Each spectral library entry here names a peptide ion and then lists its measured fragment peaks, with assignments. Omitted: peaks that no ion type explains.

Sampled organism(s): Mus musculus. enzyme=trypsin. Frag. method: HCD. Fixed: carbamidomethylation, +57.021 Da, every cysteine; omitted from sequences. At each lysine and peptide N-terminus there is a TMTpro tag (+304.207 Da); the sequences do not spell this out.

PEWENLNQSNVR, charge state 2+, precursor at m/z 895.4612
mass=1259.614, height=999 y10
mass=944.490, height=754 y8
mass=531.310, height=547 b2
mass=886.948, height=545 prec-NH3^2
mass=175.119, height=474 y1
mass=846.433, height=408 b4
mass=960.474, height=393 b5
mass=886.455, height=362 prec-H2O^2
mass=305.214, height=340 intact tag
mass=1187.601, height=236 b7
mass=830.447, height=226 y7
mass=1388.659, height=223 y11
mass=475.263, height=215 y4
mass=717.365, height=204 y6
mass=717.387, height=190 b3
mass=689.395, height=160 a3
mass=371.203, height=142 y3-NH3
mass=603.321, height=132 y5
mass=503.316, height=128 a2
mass=927.465, height=126 y8-NH3
mass=1315.659, height=120 b8
mass=700.337, height=106 y6-NH3
mass=1516.738, height=103 b10
mass=274.187, height=95 y2
mass=159.092, height=84 immonium W
mass=257.161, height=77 y2-NH3
mass=388.230, height=77 y3
mass=1370.648, height=68 y11-H2O
mass=1055.525, height=67 y9-H2O
mass=158.092, height=61 y1-NH3
mass=586.295, height=59 y5-NH3
mass=1242.590, height=57 y10-NH3
mass=818.438, height=56 a4
mass=932.480, height=54 a5
mass=458.236, height=49 y4-NH3
mass=1056.508, height=49 y9-NH3
mass=1402.688, height=45 b9
mass=1598.763, height=43 b11-NH3
mass=374.273, height=39 a1
mass=430.172, height=35 internal-WEN
mass=301.151, height=32 internal-SNV
mass=1499.715, height=31 b10-NH3
mass=157.109, height=29 y1-H2O
How sure: 0.99